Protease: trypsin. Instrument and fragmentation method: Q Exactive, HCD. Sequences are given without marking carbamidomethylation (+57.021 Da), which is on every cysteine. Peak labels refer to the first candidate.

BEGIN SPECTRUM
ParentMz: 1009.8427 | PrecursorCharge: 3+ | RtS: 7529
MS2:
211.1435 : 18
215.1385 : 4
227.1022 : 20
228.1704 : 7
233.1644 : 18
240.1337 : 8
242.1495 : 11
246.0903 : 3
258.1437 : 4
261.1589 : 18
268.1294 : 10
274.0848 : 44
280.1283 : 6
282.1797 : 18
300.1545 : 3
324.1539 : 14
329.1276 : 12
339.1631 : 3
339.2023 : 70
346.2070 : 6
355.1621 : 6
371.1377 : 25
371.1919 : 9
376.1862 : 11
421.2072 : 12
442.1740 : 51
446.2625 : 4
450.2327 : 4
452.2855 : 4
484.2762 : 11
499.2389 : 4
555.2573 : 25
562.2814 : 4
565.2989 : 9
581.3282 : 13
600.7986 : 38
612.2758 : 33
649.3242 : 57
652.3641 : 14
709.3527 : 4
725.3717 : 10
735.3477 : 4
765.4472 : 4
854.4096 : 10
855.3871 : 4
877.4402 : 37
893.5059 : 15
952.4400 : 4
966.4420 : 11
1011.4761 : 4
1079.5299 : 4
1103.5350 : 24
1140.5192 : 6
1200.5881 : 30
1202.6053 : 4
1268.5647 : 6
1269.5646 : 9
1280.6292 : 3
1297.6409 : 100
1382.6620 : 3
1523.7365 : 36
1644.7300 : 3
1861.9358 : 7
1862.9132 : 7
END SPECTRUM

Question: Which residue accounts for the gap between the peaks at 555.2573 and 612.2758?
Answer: For a gap of 57.0185, the match is glycine (G), with residue mass 57.0215.

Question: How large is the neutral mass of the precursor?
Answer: It is 3026.506 Da, since (m/z − 1.00728) × 3 gives that value.

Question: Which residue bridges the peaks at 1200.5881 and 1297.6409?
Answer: gap=97.0528; residue=proline (P); residue mass=97.0528

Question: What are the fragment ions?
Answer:
- 346.21: y3 +AQK
- 562.28: y5 +SE
- 709.35: y6 +F
- 877.44: y8 +PA
- 1103.54: y10 +PE
- 1200.59: y11 +P
- 600.80: y11++
- 1297.64: y12 +P
- 649.32: y12++
- 1523.74: y14 +PE
- 1861.94: y17 +PLQ
- 274.08: b2 +[Acetyl]-AC
- 371.14: b3 +P
- 442.17: b4 +A
- 555.26: b5 +L
- 612.28: b6 +G
- 725.37: b7 +L
- 854.41: b8 +E
- 258.14: y2-NH3
- 246.09: a2
- 211.14: internal PL
- 227.10: internal PE
- 242.15: internal LQ
- 282.18: internal PAL
- 300.15: internal GLE
- 324.15: internal PEP
- 329.13: internal CPA
- 339.20: internal LQP
- 355.16: internal QPE
- 371.19: internal GLEA
- 421.21: internal PEPP
- 452.29: internal LQPL
- 565.30: internal PLQPE
- 581.33: internal PALGLE

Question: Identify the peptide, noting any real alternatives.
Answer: [Acetyl]-ACPALGLEALQPLQPEPPPEPAFSEAQK, high

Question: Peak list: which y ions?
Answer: y3, y5, y6, y8, y10, y11, y12, y14 and y17.

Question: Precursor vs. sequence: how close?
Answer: The theoretical m/z is 1009.8426, which gives an error of +0.1 ppm.

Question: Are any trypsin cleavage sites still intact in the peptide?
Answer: No missed cleavages.